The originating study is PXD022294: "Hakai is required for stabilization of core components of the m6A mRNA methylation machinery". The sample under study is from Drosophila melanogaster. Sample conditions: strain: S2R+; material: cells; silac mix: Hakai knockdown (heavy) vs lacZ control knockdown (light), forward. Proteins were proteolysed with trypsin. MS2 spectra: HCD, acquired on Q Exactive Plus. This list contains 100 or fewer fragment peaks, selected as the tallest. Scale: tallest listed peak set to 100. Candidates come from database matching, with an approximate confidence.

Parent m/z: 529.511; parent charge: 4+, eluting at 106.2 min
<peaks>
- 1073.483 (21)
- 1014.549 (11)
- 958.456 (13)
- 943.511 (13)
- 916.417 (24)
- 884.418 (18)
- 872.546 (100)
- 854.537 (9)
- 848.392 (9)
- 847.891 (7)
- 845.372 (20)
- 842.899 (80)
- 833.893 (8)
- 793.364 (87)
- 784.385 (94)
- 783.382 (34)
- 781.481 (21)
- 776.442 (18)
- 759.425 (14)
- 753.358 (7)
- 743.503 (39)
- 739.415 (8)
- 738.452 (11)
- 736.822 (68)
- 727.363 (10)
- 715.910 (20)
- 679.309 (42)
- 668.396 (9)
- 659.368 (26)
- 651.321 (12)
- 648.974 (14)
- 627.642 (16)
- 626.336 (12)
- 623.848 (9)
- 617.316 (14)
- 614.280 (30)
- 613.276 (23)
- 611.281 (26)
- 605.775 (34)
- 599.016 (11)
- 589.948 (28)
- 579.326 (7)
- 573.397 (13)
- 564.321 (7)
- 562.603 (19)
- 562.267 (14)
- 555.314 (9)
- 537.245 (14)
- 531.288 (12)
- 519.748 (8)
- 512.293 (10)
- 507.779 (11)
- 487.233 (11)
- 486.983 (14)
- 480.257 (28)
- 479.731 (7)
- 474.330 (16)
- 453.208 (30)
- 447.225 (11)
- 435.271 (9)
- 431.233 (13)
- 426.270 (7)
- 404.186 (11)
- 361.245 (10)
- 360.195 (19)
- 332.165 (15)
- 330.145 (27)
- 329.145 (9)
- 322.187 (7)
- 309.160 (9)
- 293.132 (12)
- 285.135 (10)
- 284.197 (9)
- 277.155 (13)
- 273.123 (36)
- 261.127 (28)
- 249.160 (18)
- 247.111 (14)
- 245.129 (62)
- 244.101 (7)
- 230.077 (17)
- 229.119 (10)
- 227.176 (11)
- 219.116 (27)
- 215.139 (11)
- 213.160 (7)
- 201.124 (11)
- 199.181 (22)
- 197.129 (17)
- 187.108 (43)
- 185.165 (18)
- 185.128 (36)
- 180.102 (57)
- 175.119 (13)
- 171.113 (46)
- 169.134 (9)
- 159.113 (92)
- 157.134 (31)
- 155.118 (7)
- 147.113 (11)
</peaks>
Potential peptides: {"VALM(+15.99)VIDFHDIC(+125.05)HGTHR(+10.01)": "99%"}
Modifications: oxidation on M4, N-ethylmaleimide on C12 and a heavy SILAC label on R17
Formula: C86[13C]6H141N23[15N]4O26S2
Explained intensity: 36%
Backbone bonds with an ion: 14 of 16
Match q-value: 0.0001
Protein's organism: Drosophila melanogaster
Order taken from the database: V1-A2, G14-T15
Ion assignments: 171.113 b(2) | 185.128 y(1) | 284.197 b(3) | 309.160 y(5)++ | 322.187 y(2) | 332.165 internal-ALM(+15.99) | 360.195 internal-LM(+15.99)V | 404.186 y(9)+++ | 431.233 b(4) | 453.208 y(10)+++ | 479.731 y(7)++ | 480.257 y(4) | 486.983 y(15)++++ | 487.233 y(15)++++ isotope | 512.293 b(5)-H2O | 537.245 y(8)++ | 562.267 y(13)+++ | 562.603 y(13)+++ isotope | 605.775 y(9)++ | 611.281 y(14)+++ | 617.316 y(5) | 648.974 y(15)+++ | 679.309 y(10)++ | 736.822 y(11)++ | 793.364 y(12)++ | 833.893 y(13)-H2O++ | 842.899 y(13)++ | 845.372 y(6) | 884.418 y(14)-CH4SO++ | 916.417 y(14)++ | 958.456 y(7) | 1073.483 y(8)